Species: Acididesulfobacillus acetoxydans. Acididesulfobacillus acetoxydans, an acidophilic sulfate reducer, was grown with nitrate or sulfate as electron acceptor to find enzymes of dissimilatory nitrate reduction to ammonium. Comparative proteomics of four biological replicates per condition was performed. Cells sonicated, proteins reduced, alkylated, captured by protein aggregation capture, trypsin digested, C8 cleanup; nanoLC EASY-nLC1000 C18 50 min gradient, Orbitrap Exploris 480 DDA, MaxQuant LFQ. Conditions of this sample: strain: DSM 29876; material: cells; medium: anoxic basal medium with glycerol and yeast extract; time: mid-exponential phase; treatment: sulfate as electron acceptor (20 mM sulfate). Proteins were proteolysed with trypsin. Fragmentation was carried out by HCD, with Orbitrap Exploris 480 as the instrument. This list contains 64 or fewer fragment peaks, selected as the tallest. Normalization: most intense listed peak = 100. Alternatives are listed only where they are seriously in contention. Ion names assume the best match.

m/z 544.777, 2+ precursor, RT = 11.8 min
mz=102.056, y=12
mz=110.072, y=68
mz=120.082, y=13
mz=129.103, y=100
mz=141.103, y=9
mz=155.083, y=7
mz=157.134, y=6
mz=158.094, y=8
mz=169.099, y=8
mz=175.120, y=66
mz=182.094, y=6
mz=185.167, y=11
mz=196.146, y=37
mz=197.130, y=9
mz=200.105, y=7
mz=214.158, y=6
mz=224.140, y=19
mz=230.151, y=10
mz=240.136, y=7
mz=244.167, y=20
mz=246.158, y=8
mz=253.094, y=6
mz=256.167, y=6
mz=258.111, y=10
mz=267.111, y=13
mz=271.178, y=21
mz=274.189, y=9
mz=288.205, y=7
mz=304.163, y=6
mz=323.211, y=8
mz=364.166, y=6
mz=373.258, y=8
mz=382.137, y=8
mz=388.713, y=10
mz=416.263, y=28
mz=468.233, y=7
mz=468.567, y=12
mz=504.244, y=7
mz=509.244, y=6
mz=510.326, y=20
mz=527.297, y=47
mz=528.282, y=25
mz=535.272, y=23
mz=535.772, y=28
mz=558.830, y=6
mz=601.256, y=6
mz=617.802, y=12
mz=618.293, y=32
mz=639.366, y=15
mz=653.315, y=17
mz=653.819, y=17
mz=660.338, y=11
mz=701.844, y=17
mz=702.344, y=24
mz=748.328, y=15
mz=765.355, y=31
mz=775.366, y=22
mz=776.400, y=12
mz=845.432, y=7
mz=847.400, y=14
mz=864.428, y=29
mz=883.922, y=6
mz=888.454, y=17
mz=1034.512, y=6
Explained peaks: 102.056 imm E, 120.082 imm F, 158.094 y(1)-NH3, 175.120 y(1), 197.130 a(2), 246.158 y(2), 504.244 y(4), 535.772 parent-H2O^2+, 601.256 y(5)-NH3, 618.293 y(5), 748.328 y(6)-NH3, 765.355 y(6), 847.400 y(7)-NH3, 864.428 y(7)
Peptide call: (pyro)-QIVFNEEAR, probability 99%
PTMs: cyclisation to pyroglutamate on the N-terminus; Formula: C48H73N13O16; Bond coverage: 6 of 8; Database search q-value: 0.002; Taxon: Acididesulfobacillus acetoxydans; Residues the ladder does not order: Q1-I2